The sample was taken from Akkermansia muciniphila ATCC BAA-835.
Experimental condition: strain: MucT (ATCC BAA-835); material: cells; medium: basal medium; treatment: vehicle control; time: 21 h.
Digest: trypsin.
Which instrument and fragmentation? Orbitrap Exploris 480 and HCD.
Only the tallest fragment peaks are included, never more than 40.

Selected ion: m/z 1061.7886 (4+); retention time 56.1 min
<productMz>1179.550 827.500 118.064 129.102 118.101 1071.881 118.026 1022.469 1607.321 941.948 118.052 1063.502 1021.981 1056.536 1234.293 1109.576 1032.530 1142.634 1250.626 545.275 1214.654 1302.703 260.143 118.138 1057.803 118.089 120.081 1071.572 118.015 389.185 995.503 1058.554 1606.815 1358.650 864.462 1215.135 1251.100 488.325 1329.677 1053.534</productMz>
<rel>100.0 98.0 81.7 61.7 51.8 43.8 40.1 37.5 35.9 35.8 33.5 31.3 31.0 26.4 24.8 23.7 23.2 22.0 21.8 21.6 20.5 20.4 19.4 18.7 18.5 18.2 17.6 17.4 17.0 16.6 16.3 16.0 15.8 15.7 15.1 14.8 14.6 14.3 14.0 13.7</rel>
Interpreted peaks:
- y7+, 864.46
- y8+ +M, 995.50
- y11+ +AEY, 1358.65
- y29++, 1606.82
- b2+ +MK, 260.14
- b3+ +E, 389.19
- b5+ +GV, 545.28
- b9+, 1032.53
- y1-H2O+, 129.10
- y18-H2O++, 1022.47
- imm F, 120.08
- y29++ isotope, 1607.32
Peptide: MKEGVTSWLPTTLTLSPKVLEDVCASVAEYMKNQEFAK
Probability: 0.60
Not ruled out: another sequence or form (confidence 0.40)
Neutral mass: 4243.125 Da